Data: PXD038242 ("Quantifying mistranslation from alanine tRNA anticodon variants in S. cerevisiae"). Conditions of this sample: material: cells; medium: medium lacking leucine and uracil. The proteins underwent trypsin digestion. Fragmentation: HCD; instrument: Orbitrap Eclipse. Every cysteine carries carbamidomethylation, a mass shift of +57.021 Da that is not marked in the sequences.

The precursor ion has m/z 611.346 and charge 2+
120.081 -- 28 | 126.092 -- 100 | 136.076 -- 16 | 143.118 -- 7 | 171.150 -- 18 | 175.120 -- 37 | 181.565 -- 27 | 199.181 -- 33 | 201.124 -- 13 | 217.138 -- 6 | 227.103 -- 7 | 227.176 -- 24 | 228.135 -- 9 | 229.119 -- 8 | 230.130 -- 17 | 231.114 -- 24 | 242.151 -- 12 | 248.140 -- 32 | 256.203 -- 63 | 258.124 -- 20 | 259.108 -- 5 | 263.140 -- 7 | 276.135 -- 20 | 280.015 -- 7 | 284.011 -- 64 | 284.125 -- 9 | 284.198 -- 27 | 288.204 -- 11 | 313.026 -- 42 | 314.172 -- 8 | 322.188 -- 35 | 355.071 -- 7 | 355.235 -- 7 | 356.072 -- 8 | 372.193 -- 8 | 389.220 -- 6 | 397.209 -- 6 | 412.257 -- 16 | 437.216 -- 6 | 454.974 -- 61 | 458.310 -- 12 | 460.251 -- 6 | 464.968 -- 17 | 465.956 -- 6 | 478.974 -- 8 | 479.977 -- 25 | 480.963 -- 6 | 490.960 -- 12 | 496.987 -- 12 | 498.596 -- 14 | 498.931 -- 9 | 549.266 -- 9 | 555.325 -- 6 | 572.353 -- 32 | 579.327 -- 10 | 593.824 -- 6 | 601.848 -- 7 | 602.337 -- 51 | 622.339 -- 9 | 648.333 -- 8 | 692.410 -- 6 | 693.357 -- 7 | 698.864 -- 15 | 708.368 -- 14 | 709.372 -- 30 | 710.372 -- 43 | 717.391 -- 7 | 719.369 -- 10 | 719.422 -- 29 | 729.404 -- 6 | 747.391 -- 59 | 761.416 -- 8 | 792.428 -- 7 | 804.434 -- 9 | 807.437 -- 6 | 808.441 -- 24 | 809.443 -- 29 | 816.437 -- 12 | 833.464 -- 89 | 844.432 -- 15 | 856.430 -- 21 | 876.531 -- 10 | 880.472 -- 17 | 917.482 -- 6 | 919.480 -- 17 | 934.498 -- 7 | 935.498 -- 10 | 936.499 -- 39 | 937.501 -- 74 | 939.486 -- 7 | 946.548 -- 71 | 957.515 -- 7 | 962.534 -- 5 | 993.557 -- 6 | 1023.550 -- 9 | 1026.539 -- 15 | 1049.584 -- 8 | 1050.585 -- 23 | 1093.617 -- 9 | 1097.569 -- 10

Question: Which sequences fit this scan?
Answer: QFINFNK(ac)LR, high

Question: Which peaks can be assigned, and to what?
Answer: immonium K(ac)-NH3 = 126.092 | y6 = 833.464 | y7 = 946.548 | parent-H2O 2+ = 602.337 | y1 = 175.120 | a2 = 248.140 | y4 = 572.353 | y5 = 719.422 | immonium F = 120.081 | b2-H2O = 258.124 | b2 = 276.135 | y3 = 458.310 | y6-NH3 = 816.437 | y2 = 288.204 | y8 = 1093.617 | b3-NH3 = 372.193 | immonium K(ac) = 143.118 | b3 = 389.220 | y4-NH3 = 555.325 | b2-NH3 = 259.108

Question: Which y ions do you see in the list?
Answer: y1, y2, y3, y4, y5, y6, y7 and y8.